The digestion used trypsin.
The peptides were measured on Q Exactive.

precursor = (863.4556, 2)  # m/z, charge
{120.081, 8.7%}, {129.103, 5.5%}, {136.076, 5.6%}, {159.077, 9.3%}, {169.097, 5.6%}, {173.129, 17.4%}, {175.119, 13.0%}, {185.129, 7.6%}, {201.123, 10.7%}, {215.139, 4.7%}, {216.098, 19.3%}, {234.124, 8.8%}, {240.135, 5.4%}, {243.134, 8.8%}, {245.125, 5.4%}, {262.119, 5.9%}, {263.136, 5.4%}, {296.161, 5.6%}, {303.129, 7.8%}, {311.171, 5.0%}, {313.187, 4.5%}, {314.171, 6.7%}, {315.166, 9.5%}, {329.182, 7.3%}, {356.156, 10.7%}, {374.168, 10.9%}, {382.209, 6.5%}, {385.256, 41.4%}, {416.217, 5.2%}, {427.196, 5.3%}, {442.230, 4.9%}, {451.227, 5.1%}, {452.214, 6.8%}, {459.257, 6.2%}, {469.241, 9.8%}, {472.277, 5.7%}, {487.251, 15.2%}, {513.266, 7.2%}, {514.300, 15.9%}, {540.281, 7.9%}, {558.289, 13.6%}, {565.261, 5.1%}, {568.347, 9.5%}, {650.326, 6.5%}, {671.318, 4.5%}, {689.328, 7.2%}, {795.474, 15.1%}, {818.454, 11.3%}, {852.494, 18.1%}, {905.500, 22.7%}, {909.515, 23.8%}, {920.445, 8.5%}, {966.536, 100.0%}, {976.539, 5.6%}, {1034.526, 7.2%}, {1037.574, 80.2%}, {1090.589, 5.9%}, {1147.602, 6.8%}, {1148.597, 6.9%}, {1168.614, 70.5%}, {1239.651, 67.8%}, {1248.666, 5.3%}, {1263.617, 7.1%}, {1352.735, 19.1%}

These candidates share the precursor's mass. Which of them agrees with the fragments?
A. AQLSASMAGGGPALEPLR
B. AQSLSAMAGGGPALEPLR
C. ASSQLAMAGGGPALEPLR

It's C: ASSQLAMAGGGPALEPLR.

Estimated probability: 0.99
Interpreted peaks:
159.077  b(2)+
169.097  int. PA
175.119  y(1)+
185.129  int. LA
215.139  int. LE-CO
216.098  int. SQ
243.134  int. LE
296.161  int. ALE-H2O
303.129  int. SSQ
311.171  int. SQL-H2O
313.187  int. QLA
314.171  int. ALE
329.182  int. SQL
356.156  b(4)-H2O+
374.168  b(4)+
385.256  y(3)+
416.217  int. SSQL
459.257  a(5)+
469.241  b(5)-H2O+
487.251  b(5)+
514.300  y(4)+
540.281  b(6)-H2O+
558.289  b(6)+
671.318  b(7)-H2O+
689.328  b(7)+
795.474  y(7)+
852.494  y(8)+
909.515  y(9)+
966.536  y(10)+
1037.574  y(11)+
1168.614  y(12)+
1239.651  y(13)+
1352.735  y(14)+